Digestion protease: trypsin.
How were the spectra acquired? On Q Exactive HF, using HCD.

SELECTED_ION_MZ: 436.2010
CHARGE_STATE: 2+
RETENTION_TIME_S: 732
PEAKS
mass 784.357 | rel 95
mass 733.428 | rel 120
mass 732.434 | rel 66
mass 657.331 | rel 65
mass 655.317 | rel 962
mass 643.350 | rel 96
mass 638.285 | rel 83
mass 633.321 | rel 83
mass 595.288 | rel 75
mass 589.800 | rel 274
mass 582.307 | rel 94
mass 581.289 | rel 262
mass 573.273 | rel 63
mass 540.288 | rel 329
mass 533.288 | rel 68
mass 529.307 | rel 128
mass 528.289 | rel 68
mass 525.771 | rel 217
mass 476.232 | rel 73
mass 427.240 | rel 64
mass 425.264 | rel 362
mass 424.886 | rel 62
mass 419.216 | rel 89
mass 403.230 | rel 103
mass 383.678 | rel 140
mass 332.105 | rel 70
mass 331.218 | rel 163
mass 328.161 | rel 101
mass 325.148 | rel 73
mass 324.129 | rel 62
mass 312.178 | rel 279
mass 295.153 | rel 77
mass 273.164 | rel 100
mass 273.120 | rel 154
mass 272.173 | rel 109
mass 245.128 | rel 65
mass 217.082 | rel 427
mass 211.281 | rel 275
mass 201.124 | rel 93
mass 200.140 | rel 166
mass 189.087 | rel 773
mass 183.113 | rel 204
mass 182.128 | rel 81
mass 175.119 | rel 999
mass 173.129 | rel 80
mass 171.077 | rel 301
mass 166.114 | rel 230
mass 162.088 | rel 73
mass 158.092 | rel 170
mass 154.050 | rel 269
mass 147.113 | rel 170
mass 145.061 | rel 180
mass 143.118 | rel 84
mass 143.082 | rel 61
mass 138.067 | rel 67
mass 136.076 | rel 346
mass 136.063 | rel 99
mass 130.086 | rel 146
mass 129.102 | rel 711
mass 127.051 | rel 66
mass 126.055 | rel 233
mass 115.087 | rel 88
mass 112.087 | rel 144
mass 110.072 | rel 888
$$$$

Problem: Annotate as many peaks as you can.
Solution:
175.119: y1
312.178: y2
425.264: y3
540.288: y4
655.317: y5
328.161: y5^2
784.357: y6
217.082: b2
332.105: b3
158.092: y1-17
295.153: y2-17
638.285: y5-17
383.678: y6-18^2
189.087: a2
110.072: imm. H
112.087: imm. R-17

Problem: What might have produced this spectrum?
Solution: SEDDIHR, probability 99%